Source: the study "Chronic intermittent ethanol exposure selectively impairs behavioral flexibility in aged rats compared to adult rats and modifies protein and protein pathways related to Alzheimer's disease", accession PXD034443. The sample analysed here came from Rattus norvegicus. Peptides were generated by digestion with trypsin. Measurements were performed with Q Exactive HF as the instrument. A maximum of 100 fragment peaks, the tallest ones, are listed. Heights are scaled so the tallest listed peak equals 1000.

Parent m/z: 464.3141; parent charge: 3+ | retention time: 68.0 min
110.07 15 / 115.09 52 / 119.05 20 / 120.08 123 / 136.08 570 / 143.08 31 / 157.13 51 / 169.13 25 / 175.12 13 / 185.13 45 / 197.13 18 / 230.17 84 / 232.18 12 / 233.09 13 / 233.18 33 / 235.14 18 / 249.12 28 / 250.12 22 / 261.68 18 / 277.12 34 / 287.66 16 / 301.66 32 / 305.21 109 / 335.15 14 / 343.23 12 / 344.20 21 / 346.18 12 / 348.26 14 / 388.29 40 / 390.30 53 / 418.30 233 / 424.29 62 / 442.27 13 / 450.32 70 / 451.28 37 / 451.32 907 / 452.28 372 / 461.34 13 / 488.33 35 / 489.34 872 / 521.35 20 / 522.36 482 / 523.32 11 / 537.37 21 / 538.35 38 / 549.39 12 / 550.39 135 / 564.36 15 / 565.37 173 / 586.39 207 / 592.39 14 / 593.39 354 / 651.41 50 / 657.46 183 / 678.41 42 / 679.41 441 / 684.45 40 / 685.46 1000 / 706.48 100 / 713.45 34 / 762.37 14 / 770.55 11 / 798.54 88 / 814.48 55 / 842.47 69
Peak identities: y1 +K[TMTpro] = 451.32 | y2 +A = 522.36 | y2 2+ = 261.68 | y3 +A = 593.39 | y4 +L = 706.48 | b1 +[TMTpro]-I = 418.30 | b2 +A = 489.34 | b3 +P = 586.39 | b4 +V = 685.46 | b5 +L = 798.54 | a1 = 390.30 | a2 = 461.34 | a4 = 657.46 | a5 = 770.55 | internal-AA-CO = 115.09 | internal-AA = 143.08 | internal-LA-CO = 157.13 | internal-PV-CO = 169.13 | internal-LA = 185.13 | internal-PV = 197.13 | intact tag = 305.21
ID: [TMTpro]-IAPVLAAK[TMTpro]
Confidence in the match: 99%
Modified residues: a TMTpro tag on the N-terminus and a TMTpro tag on K8
Calculated monoisotopic mass: 1389.9205 Da
Precursor error: +0.0 ppm
Bonds covered: 7 of 7
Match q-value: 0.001
Measured neutral mass: 1389.920 Da